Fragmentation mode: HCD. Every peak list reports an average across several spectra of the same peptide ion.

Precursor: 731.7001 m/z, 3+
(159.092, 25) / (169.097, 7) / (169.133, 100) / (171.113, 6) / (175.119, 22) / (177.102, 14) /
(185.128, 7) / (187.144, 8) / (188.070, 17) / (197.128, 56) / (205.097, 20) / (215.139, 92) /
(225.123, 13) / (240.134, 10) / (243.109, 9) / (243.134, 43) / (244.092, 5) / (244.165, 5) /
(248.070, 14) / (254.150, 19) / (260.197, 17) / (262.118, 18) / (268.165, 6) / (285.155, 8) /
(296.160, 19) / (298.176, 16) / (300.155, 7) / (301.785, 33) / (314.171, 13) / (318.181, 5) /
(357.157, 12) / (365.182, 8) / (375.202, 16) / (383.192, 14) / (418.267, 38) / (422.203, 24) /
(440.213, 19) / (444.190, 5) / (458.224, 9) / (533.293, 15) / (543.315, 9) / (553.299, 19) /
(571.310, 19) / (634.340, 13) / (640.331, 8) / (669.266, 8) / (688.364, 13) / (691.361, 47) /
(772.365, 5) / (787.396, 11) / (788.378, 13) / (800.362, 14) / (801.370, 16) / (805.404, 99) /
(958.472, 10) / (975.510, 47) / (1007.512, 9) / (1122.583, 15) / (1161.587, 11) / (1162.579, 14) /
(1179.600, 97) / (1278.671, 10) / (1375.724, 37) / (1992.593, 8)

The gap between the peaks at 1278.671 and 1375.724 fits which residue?
Difference 97.053, in line with proline (P) (residue mass 97.053).

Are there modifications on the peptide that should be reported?
Yes, record carbamidomethylation on C8 and acetylation on K13.

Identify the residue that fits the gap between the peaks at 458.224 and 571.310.
Difference 113.086, in line with leucine or isoleucine (L/I) (residue mass 113.084).

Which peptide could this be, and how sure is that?
ELASGLSC(cam)PVGFK(ac)NGTDGTIK, probability 99%

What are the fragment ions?
169.133 internal PV-CO
805.404 y8+
1179.600 y11+
215.139 a2+
197.128 internal PV
691.361 y7+
975.510 y9+
243.134 b2+
418.267 y4+
1375.724 y13+
205.097 internal GF
254.150 internal PVG
440.213 b5-H2O+
571.310 b6+
296.160 b3-H2O+
553.299 b6-H2O+
260.197 y2+
375.202 internal GFK(ac)
533.293 y5+
1122.583 y10+
800.362 b8-H2O+
177.102 internal GF-CO
248.070 internal SC(cam)
1162.579 y11-NH3+
383.192 b4-H2O+
788.378 y8-NH3+
634.340 y6+
225.123 b2-H2O+
314.171 b3+
688.364 y13++
357.157 internal C(cam)PV
1161.587 y11-H2O+
787.396 y8-H2O+
1278.671 y12+
458.224 b5+
543.315 a6+
640.331 b7-H2O+
285.155 internal K(ac)N
185.128 internal LA
171.113 internal GL
318.181 internal FK(ac)
444.190 internal SC(cam)PV

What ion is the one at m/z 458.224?
m/z 458.224 is b5+: the first 5 residues (ELASG), charge 1+.

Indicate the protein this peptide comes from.
Phospho-2-dehydro-3-deoxyheptonate aldolase, Phe-sensitive (aroG, P0AB91), residues 174 to 194.

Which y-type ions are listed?
y2, y4, y5, y6, y7, y8, y9, y10, y11, y12 and y13.

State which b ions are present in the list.
b2, b3, b5 and b6.